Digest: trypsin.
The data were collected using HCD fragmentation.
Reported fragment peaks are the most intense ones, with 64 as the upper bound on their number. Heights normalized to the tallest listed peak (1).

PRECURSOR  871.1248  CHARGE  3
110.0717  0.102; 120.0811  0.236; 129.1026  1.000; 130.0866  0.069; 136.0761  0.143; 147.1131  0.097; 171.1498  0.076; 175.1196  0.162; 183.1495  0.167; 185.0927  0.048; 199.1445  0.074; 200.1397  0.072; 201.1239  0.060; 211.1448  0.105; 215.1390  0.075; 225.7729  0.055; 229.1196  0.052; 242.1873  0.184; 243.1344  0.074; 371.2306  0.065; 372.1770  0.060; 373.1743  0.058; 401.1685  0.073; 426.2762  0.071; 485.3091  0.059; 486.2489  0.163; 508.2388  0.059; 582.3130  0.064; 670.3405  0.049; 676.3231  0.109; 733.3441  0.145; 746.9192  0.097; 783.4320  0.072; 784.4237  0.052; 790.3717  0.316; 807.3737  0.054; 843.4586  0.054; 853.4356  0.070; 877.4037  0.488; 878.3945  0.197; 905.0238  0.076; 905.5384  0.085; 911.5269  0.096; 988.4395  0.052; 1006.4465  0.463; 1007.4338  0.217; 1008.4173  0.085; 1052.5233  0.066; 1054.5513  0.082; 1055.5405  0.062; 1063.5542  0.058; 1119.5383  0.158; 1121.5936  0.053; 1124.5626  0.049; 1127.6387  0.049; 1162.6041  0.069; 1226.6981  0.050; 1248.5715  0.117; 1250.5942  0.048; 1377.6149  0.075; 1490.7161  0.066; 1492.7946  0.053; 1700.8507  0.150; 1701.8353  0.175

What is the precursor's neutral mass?
The neutral mass is 2610.353 Da, from (m/z − 1.00728) × 3.

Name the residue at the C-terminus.
The residue is arginine (R).

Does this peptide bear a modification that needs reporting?
No, there is none to report.

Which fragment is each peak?
y1+	175.12
int PI-CO	183.15
int PS	185.09
int SL	201.12
int PI	211.14
int LE-CO	215.14
b2+	242.19
int LE	243.13
b3+	371.23
int LEE	372.18
int KED	373.17
y4+	508.24
int PILEE	582.31
b6+	670.34
y6+	676.32
y7+	733.34
b13++	746.92
b7+	783.43
y8+	790.37
y9+	877.40
b8+	911.53
y10-H2O+	988.44
y10+	1006.45
y20-H2O++	1054.55
y20++	1063.55
y11+	1119.54
y12+	1248.57
y13+	1377.61
y14+	1490.72
y16+	1700.85

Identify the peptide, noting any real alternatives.
IKEDPSLKPILEEIESGGPAAMMR
Conf.: very strong

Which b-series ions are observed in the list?
b2, b3, b6, b7, b8 and b13.

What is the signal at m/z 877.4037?
The peak at m/z 877.4037 comes from y9+, that is, the last 9 residues (SGGPAAMMR), charge 1+.

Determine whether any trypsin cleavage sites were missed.
The count is 1, after K2.

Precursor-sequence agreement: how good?
Using the theoretical m/z of 871.1205, one obtains an error of +4.9 ppm.